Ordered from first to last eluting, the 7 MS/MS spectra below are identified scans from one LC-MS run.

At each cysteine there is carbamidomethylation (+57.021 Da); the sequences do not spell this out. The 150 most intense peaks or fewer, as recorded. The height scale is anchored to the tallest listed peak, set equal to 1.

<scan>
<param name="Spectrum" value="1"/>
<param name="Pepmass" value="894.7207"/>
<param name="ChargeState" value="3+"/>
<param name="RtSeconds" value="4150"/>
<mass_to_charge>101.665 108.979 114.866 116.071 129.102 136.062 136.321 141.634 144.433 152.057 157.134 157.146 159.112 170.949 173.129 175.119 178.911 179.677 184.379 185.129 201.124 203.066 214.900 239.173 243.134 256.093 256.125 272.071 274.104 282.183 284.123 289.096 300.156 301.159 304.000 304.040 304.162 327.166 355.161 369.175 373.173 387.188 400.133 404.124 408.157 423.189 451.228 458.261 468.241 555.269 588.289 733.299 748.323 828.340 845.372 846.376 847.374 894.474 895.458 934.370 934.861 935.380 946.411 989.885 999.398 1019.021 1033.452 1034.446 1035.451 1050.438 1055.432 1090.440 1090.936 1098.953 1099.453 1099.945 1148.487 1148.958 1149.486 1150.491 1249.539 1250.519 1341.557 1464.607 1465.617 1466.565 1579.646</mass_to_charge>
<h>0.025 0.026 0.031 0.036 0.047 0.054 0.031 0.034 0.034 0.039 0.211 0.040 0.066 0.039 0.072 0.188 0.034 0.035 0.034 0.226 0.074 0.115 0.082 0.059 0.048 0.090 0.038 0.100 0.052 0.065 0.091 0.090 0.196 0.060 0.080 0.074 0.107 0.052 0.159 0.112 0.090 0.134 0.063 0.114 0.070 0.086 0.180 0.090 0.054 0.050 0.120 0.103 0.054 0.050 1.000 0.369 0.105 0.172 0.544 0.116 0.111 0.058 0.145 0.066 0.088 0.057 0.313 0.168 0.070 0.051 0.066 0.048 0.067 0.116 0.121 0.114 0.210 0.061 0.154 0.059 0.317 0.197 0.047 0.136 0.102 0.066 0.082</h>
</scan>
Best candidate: IADSVSLECQN[Deamidated]SQTDSTPCHFER
Chance of being right: 0.90
Identified fragments: 157.134 is a2 | 173.129 is SL-CO internal | 175.119 is y1 | 185.129 is b2 | 201.124 is SL internal | 203.066 is DS internal | 243.134 is LE internal | 256.093 is ADS-H2O internal | 274.104 is ADS internal | 289.096 is CQ internal | 300.156 is b3 | 301.159 is b3 M+1 | 304.162 is y2 | 369.175 is b4-H2O | 373.173 is ADSV internal | 387.188 is b4 | 404.124 is CQN[Deamidated] internal | 423.189 is y6²⁺ | 451.228 is y3 | 468.241 is b5-H2O | 588.289 is y4 | 748.323 is y5 | 828.340 is y6-NH3 | 845.372 is y6 | 846.376 is y6 M+1 | 847.374 is y6 M+2 | 934.370 is y15²⁺ | 946.411 is y7 | 989.885 is y16-H2O²⁺ | 1033.452 is y8 | 1055.432 is y17²⁺ | 1090.440 is y18-NH3²⁺ | 1090.936 is y18-NH3²⁺ M+1 | 1098.953 is y18²⁺ | 1099.453 is y18²⁺ M+1 | 1148.487 is y9 | 1149.486 is y9 M+1 | 1150.491 is y9 M+2 | 1249.539 is y10 | 1464.607 is y12 | 1465.617 is y12 M+1 | 1579.646 is y13

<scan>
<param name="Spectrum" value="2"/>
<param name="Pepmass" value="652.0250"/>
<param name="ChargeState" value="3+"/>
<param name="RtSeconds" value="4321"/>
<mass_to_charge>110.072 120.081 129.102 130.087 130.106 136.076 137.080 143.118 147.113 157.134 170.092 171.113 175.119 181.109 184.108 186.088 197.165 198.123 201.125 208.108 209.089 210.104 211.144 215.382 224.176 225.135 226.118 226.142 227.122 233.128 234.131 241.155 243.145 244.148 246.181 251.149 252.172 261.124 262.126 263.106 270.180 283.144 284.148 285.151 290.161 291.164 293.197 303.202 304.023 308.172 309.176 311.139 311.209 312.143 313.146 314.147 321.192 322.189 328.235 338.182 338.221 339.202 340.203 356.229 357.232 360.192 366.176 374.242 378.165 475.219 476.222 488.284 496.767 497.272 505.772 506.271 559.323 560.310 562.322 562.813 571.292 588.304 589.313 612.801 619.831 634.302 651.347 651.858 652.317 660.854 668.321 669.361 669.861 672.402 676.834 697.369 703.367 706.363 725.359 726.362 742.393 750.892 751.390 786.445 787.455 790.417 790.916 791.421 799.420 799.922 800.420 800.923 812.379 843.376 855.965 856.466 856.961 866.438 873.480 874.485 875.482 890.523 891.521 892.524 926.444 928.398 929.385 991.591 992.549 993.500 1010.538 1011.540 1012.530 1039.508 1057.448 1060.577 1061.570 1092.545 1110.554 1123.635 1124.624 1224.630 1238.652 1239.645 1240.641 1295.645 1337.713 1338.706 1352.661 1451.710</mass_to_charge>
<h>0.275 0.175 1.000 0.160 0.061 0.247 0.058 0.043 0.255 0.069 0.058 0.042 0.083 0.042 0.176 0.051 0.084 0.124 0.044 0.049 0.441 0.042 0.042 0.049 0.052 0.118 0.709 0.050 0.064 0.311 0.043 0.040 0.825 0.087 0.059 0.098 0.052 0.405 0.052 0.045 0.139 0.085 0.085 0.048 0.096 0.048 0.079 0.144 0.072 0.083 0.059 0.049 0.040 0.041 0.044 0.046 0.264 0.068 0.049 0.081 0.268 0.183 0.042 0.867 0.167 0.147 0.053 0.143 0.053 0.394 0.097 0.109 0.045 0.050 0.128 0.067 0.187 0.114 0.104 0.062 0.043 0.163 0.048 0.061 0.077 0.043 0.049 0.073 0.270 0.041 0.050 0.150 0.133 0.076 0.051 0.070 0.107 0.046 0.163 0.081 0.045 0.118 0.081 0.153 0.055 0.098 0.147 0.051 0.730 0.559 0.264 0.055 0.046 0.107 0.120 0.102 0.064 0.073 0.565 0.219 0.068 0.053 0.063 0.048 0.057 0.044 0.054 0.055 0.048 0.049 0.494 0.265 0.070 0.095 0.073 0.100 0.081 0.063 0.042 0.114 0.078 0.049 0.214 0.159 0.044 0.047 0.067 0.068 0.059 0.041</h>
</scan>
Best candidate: NKIPYVDLHSNIANAGVK selected as M+1
Chance of being right: 0.99
Identified fragments: 110.072 is imm. H | 129.102 is y1-H2O | 130.087 is y1-NH3 | 130.106 is y1-H2O M+1 | 136.076 is imm. Y | 137.080 is imm. Y M+1 | 147.113 is y1 | 186.088 is AN internal | 211.144 is IP internal | 225.135 is b2-H2O | 226.118 is b2-NH3 | 227.122 is b2-NH3 M+1 | 233.128 is PY-CO internal | 234.131 is PY-CO internal M+1 | 243.145 is b2 | 244.148 is b2 M+1 | 246.181 is y2 | 251.149 is LH internal | 261.124 is PY internal | 262.126 is PY internal M+1 | 303.202 is y3 | 314.147 is ANAG internal | 328.235 is a3 | 338.182 is LHS internal | 338.221 is b3-H2O | 339.202 is b3-NH3 | 340.203 is b3-NH3 M+1 | 356.229 is b3 | 357.232 is b3 M+1 | 360.192 is PYV internal | 366.176 is DLH internal | 374.242 is y4 | 378.165 is YVD internal | 475.219 is PYVD internal | 476.222 is PYVD internal M+1 | 488.284 is y5 | 496.767 is y10-H2O²⁺ | 497.272 is y10-H2O²⁺ M+1 | 505.772 is y10²⁺ | 506.271 is y10²⁺ M+1 | 559.323 is y6 | 562.322 is y11²⁺ | 588.304 is PYVDL internal | 619.831 is y12²⁺ | 660.854 is y13-NH3²⁺ | 669.361 is y13²⁺ | 669.861 is y13²⁺ M+1 | 672.402 is y7 | 725.359 is PYVDLH internal | 726.362 is PYVDLH internal M+1 | 742.393 is y14-NH3²⁺ | 750.892 is y14²⁺ | 751.390 is y14²⁺ M+1 | 786.445 is y8 | 787.455 is y8 M+1 | 790.417 is b14²⁺ | 790.916 is y15-NH3²⁺ | 791.421 is y15-NH3²⁺ M+1 | 799.420 is y15²⁺ | 799.922 is y15²⁺ M+1 | 800.420 is y15²⁺ M+2 | 800.923 is y15²⁺ M+3 | 855.965 is y16²⁺ | 856.466 is y16²⁺ M+1 | 856.961 is y16²⁺ M+2 | 873.480 is y9 | 874.485 is y9 M+1 | 875.482 is y9 M+2 | 993.500 is y10-NH3 | 1010.538 is y10 | 1011.540 is y10 M+1 | 1123.635 is y11 | 1238.652 is y12 | 1239.645 is y12 M+1 | 1240.641 is y12 M+2 | 1337.713 is y13 | 1338.706 is y13 M+1

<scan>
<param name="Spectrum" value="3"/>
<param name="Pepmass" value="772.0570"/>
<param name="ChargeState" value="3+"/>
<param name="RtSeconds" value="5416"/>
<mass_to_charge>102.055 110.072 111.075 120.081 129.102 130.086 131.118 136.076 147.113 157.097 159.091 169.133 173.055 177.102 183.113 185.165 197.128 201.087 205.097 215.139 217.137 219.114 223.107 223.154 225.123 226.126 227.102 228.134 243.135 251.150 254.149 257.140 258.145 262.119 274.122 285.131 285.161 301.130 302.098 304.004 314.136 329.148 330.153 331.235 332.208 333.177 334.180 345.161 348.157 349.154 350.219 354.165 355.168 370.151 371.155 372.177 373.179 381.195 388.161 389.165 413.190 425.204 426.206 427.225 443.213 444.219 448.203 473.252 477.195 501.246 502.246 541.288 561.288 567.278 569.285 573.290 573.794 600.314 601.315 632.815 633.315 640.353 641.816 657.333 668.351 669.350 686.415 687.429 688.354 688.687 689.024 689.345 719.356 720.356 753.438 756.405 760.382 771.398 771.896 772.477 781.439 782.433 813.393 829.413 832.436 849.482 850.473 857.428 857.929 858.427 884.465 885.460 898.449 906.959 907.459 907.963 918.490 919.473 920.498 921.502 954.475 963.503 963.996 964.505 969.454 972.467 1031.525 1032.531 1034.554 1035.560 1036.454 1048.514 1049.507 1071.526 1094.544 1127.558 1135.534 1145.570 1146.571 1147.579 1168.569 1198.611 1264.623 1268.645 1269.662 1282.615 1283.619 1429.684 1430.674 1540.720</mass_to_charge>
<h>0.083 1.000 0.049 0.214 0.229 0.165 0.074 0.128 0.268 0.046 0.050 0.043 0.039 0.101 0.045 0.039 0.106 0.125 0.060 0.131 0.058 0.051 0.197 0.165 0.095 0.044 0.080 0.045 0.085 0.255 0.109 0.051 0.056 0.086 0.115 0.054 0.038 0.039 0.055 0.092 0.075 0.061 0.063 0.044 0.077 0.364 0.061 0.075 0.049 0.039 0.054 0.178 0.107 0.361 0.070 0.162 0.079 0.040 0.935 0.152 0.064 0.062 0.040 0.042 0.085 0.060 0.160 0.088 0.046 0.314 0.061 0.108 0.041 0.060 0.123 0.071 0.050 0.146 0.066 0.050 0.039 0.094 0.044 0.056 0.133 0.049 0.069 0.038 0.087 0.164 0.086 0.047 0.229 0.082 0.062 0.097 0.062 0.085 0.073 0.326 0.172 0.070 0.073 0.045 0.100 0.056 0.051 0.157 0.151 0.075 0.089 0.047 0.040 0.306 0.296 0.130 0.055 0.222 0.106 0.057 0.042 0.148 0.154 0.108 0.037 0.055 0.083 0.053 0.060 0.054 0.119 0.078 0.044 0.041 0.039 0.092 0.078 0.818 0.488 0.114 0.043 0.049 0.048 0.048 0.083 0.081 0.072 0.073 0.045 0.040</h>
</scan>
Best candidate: SYHLVGVQFHPESIGTIDGEK selected as M+1
Chance of being right: 0.99
Identified fragments: 102.055 is imm. E | 110.072 is imm. H | 111.075 is imm. H M+1 | 120.081 is imm. F | 129.102 is y1-H2O | 130.086 is y1-NH3 | 136.076 is imm. Y | 147.113 is y1 | 157.097 is VG internal | 173.055 is DG internal | 197.128 is TI-H2O internal | 215.139 is TI internal | 223.107 is a2 | 223.154 is HL-CO internal | 227.102 is PE internal | 228.134 is VQ internal | 251.150 is HL internal | 258.145 is y2-H2O | 301.130 is YH internal | 302.098 is DGE internal | 314.136 is PES internal | 333.177 is y3 | 334.180 is y3 M+1 | 350.219 is HLV internal | 370.151 is b3-H2O | 371.155 is b3-H2O M+1 | 388.161 is b3 | 389.165 is b3 M+1 | 413.190 is QFH internal | 448.203 is y4 | 473.252 is a4 | 501.246 is b4 | 502.246 is b4 M+1 | 561.288 is y5 | 573.290 is y11²⁺ | 573.794 is y11²⁺ M+1 | 600.314 is b5 | 601.315 is b5 M+1 | 632.815 is y12-H2O²⁺ | 633.315 is y12-H2O²⁺ M+1 | 641.816 is y12²⁺ | 657.333 is b6 | 688.354 is y19³⁺ | 688.687 is y19³⁺ M+1 | 689.024 is y19³⁺ M+2 | 719.356 is y7 | 720.356 is y7 M+1 | 756.405 is b7 | 832.436 is y8 | 857.428 is y16²⁺ | 857.929 is y16²⁺ M+1 | 858.427 is y16²⁺ M+2 | 884.465 is b8 | 885.460 is b8 M+1 | 898.449 is y17-NH3²⁺ | 906.959 is y17²⁺ | 907.459 is y17²⁺ M+1 | 907.963 is y17²⁺ M+2 | 919.473 is y9 | 963.503 is y18²⁺ | 963.996 is y18²⁺ M+1 | 964.505 is y18²⁺ M+2 | 1031.525 is b9 | 1032.531 is b9 M+1 | 1048.514 is y10 | 1127.558 is y11-H2O | 1145.570 is y11 | 1146.571 is y11 M+1 | 1147.579 is y11 M+2 | 1264.623 is y12-H2O | 1282.615 is y12 | 1283.619 is y12 M+1 | 1429.684 is y13 | 1540.720 is y14-NH3

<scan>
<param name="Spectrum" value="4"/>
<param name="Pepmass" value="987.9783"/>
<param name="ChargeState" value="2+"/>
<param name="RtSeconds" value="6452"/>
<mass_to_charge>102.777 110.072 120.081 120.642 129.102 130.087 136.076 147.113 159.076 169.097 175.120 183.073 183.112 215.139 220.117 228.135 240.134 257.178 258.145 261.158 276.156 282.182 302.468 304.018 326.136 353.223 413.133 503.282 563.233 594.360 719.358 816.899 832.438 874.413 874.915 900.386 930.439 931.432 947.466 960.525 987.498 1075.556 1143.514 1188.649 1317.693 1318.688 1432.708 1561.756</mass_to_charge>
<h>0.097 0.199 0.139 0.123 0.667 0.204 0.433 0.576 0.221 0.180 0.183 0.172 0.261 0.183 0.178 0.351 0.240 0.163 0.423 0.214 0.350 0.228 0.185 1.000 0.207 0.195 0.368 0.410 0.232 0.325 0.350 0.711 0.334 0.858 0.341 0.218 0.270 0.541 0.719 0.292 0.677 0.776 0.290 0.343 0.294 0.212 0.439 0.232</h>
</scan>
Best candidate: LNN[Deamidated]AEDEIKDLSENLEK
Chance of being right: 0.99
Identified fragments: 129.102 is y1-H2O | 130.087 is y1-NH3 | 147.113 is y1 | 228.135 is b2 | 258.145 is y2-H2O | 276.156 is y2 | 326.136 is b3-NH3 | 503.282 is y4 | 719.358 is y6 | 816.899 is y14²⁺ | 832.438 is y7 | 874.413 is y15²⁺ | 874.915 is y15²⁺ M+1 | 900.386 is b8 | 930.439 is y8-NH3 | 931.432 is y16²⁺ | 947.466 is y8 | 1075.556 is y9 | 1143.514 is b10 | 1188.649 is y10 | 1317.693 is y11 | 1318.688 is y11 M+1 | 1432.708 is y12 | 1561.756 is y13

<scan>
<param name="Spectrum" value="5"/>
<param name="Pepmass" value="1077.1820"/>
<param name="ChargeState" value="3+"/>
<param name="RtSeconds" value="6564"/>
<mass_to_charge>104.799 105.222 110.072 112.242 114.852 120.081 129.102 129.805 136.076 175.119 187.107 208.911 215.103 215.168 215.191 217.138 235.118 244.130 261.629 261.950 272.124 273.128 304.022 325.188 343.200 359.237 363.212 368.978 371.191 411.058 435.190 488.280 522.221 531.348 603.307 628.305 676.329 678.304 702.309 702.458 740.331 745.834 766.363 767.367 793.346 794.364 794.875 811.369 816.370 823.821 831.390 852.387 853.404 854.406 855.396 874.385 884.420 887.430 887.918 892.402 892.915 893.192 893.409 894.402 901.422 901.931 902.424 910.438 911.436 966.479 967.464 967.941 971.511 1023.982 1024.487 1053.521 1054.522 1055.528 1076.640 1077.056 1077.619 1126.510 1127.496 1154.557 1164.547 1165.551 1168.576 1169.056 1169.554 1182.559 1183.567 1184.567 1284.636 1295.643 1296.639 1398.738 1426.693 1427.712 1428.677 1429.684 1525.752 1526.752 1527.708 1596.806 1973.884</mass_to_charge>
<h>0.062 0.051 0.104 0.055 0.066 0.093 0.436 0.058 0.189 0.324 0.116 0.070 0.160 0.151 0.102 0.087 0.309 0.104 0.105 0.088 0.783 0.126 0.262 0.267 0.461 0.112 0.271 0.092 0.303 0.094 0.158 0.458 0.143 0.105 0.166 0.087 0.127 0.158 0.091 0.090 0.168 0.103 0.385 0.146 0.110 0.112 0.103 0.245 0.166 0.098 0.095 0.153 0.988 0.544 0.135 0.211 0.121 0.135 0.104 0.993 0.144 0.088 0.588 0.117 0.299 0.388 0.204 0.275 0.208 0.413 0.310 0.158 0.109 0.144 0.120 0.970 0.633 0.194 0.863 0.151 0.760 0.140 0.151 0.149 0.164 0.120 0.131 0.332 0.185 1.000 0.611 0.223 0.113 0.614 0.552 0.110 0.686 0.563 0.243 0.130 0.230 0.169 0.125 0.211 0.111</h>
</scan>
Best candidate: VDGVYDKDPHKFDDAVMLESISYDEALR selected as M+2
Chance of being right: 0.99
Identified fragments: 110.072 is imm. H | 120.081 is imm. F | 136.076 is imm. Y | 175.119 is y1 | 187.107 is a2 | 215.103 is b2 | 235.118 is PH internal | 244.130 is a3 | 272.124 is b3 | 273.128 is b3 M+1 | 359.237 is y3 | 363.212 is PHK internal | 371.191 is b4 | 488.280 is y4 | 522.221 is YDKD internal | 603.307 is y5 | 740.331 is PHKFDD internal | 766.363 is y6 | 767.367 is y6 M+1 | 816.370 is b14²⁺ | 853.404 is y7 | 854.406 is y7 M+1 | 874.385 is b8-H2O | 892.402 is b8 | 892.915 is b16-NH3²⁺ | 893.409 is b16-NH3²⁺ M+1 | 901.422 is b16²⁺ | 901.931 is b16²⁺ M+1 | 966.479 is y8 | 1053.521 is y9 | 1054.522 is y9 M+1 | 1055.528 is y9 M+2 | 1126.510 is b10 | 1164.547 is y10-H2O | 1165.551 is y10-H2O M+1 | 1168.576 is y20²⁺ | 1182.559 is y10 | 1183.567 is y10 M+1 | 1184.567 is y10 M+2 | 1295.643 is y11 | 1296.639 is y11 M+1 | 1426.693 is y12 | 1525.752 is y13 | 1526.752 is y13 M+1 | 1596.806 is y14 | 1973.884 is y17

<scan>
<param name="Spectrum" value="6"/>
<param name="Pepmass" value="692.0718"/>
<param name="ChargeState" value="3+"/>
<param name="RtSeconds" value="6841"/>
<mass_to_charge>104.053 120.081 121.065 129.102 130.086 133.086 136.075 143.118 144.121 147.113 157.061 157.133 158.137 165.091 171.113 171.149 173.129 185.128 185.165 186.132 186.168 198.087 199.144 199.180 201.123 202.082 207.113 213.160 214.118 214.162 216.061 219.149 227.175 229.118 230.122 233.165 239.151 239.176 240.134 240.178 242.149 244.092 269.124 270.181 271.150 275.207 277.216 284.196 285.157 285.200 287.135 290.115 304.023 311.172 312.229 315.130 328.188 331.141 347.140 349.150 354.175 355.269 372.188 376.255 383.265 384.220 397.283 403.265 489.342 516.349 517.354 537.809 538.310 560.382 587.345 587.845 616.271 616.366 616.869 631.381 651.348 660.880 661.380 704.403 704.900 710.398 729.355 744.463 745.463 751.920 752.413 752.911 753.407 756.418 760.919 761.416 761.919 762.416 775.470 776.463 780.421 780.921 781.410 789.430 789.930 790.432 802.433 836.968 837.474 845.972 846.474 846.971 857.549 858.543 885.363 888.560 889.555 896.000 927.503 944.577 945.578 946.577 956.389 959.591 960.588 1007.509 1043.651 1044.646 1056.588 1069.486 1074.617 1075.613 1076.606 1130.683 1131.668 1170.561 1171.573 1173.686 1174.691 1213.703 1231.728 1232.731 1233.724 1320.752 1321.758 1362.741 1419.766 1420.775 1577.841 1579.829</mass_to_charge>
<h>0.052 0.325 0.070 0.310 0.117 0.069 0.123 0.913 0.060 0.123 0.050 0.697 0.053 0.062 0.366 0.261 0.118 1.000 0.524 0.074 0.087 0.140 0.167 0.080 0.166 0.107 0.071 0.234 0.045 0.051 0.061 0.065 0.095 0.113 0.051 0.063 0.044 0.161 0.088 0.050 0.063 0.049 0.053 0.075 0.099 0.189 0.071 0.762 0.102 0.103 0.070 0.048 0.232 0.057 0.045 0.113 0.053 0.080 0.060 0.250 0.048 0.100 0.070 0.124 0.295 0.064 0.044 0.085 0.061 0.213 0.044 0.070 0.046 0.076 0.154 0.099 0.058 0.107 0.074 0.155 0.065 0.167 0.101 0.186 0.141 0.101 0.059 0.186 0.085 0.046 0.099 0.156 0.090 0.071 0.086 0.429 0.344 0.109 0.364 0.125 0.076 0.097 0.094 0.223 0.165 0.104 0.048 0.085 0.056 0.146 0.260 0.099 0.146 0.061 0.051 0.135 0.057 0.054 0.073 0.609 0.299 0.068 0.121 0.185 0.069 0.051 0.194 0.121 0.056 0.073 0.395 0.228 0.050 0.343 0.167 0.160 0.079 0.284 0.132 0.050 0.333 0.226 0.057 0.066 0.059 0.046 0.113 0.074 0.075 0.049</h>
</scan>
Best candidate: ALVVIGTGMTSVSLLDLQKK selected as M+1
Chance of being right: 0.99
Identified fragments: 104.053 is imm. M | 129.102 is y1-H2O | 130.086 is y1-NH3 | 147.113 is y1 | 157.133 is a2 | 158.137 is a2 M+1 | 185.128 is b2 | 186.132 is b2 M+1 | 270.181 is VIG internal | 275.207 is y2 | 284.196 is b3 | 285.200 is b3 M+1 | 290.115 is TGM internal | 312.229 is LVV internal | 347.140 is GTGM internal | 355.269 is a4 | 383.265 is b4 | 403.265 is y3 | 516.349 is y4 | 517.354 is y4 M+1 | 616.366 is y11²⁺ | 616.869 is y11²⁺ M+1 | 631.381 is y5 | 710.398 is y13²⁺ | 744.463 is y6 | 745.463 is y6 M+1 | 751.920 is y14-H2O²⁺ | 752.413 is y14-NH3²⁺ | 752.911 is y14-NH3²⁺ M+1 | 753.407 is y14-NH3²⁺ M+2 | 760.919 is y14²⁺ | 761.416 is y14²⁺ M+1 | 761.919 is y14²⁺ M+2 | 762.416 is y14²⁺ M+3 | 780.421 is y15-H2O²⁺ | 780.921 is y15-NH3²⁺ | 789.430 is y15²⁺ | 789.930 is y15²⁺ M+1 | 790.432 is y15²⁺ M+2 | 836.968 is y16-H2O²⁺ | 837.474 is y16-H2O²⁺ M+1 | 845.972 is y16²⁺ | 846.474 is y16²⁺ M+1 | 846.971 is y16²⁺ M+2 | 857.549 is y7 | 944.577 is y8 | 945.578 is y8 M+1 | 946.577 is y8 M+2 | 1043.651 is y9 | 1044.646 is y9 M+1 | 1130.683 is y10 | 1213.703 is y11-H2O | 1231.728 is y11 | 1232.731 is y11 M+1 | 1233.724 is y11 M+2 | 1419.766 is y13 | 1420.775 is y13 M+1 | 1577.841 is y15

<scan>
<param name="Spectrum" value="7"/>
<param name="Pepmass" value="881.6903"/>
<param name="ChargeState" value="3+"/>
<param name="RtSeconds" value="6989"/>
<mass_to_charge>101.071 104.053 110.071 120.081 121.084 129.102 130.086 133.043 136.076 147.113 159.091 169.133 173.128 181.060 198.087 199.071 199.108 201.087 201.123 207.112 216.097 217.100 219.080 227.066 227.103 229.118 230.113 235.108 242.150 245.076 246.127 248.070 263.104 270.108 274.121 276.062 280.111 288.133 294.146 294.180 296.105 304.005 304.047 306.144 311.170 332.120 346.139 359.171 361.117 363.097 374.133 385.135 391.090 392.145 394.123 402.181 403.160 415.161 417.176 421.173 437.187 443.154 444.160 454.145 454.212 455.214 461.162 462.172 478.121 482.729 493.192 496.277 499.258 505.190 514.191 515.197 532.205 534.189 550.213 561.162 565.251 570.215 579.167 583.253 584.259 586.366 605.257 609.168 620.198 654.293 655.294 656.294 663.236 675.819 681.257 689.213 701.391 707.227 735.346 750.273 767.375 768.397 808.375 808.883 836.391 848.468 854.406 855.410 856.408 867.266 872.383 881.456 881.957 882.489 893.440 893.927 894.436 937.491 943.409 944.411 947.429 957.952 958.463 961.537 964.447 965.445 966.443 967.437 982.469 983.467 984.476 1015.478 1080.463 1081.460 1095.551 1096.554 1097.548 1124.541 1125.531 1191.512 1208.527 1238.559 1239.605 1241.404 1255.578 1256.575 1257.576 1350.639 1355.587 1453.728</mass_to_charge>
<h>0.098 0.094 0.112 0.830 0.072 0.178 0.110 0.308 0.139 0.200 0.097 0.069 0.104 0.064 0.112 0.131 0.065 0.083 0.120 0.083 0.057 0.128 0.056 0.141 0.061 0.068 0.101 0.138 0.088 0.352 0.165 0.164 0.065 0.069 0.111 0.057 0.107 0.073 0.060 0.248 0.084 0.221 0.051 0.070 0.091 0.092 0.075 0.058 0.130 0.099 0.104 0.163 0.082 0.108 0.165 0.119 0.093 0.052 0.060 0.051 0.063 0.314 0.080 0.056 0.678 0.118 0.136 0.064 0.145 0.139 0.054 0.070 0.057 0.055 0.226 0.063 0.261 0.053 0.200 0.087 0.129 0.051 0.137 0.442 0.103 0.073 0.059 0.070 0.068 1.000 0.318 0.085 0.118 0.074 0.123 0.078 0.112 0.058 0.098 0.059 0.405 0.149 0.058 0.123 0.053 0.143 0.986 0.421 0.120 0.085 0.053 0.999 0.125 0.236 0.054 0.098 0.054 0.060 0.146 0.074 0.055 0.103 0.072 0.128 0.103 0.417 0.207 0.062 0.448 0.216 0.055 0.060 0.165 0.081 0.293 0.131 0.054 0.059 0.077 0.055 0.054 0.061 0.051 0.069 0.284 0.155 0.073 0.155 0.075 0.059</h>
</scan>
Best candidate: EDFSAMSCDDTQCLQSIAECFK selected as M+1
Chance of being right: 0.99
Identified fragments: 101.071 is imm. Q | 104.053 is imm. M | 120.081 is imm. F | 121.084 is imm. F M+1 | 129.102 is y1-H2O | 130.086 is y1-NH3 | 133.043 is imm. C(cam) | 147.113 is y1 | 173.128 is SI-CO internal | 198.087 is QS-H2O internal | 201.087 is AE internal | 201.123 is SI internal | 207.112 is FS-CO internal | 216.097 is QS internal | 219.080 is MS internal | 227.066 is b2-H2O | 230.113 is TQ internal | 235.108 is FS internal | 242.150 is LQ internal | 245.076 is b2 | 246.127 is CL-CO internal | 248.070 is SC internal | 263.104 is DF internal | 274.121 is CL internal | 276.062 is CD internal | 288.133 is FSA-H2O internal | 294.180 is y2 | 306.144 is FSA internal | 361.117 is AEC internal | 363.097 is SCD internal | 374.133 is b3-H2O | 391.090 is CDD internal | 392.145 is b3 | 402.181 is QCL internal | 421.173 is DFSA internal | 437.187 is y3-NH3 | 454.212 is y3 | 455.214 is y3 M+1 | 461.162 is b4-H2O | 478.121 is SCDD internal | 482.729 is y8-H2O²⁺ | 532.205 is b5-H2O | 550.213 is b5 | 583.253 is y4 | 584.259 is y4 M+1 | 654.293 is y5 | 655.294 is y5 M+1 | 656.294 is y5 M+2 | 681.257 is b6 | 750.273 is b7-H2O | 767.375 is y6 | 836.391 is y7-H2O | 854.406 is y7 | 855.410 is y7 M+1 | 856.408 is y7 M+2 | 964.447 is y8-H2O | 965.445 is y8-NH3 | 966.443 is y8-NH3 M+1 | 982.469 is y8 | 983.467 is y8 M+1 | 984.476 is y8 M+2 | 1095.551 is y9 | 1096.554 is y9 M+1 | 1097.548 is y9 M+2 | 1238.559 is y10-NH3 | 1241.404 is b11-H2O | 1255.578 is y10 | 1256.575 is y10 M+1 | 1257.576 is y10 M+2

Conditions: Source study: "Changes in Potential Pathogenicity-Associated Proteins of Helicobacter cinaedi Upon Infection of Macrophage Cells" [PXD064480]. Organism of origin: Helicobacter cinaedi CCUG 18818 = ATCC BAA-847. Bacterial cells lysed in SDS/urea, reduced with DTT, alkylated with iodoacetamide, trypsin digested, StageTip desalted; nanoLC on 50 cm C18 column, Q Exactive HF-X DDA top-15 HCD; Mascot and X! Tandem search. Recorded for this sample: strain: ATCC BAA-847. The enzyme used for digestion was trypsin.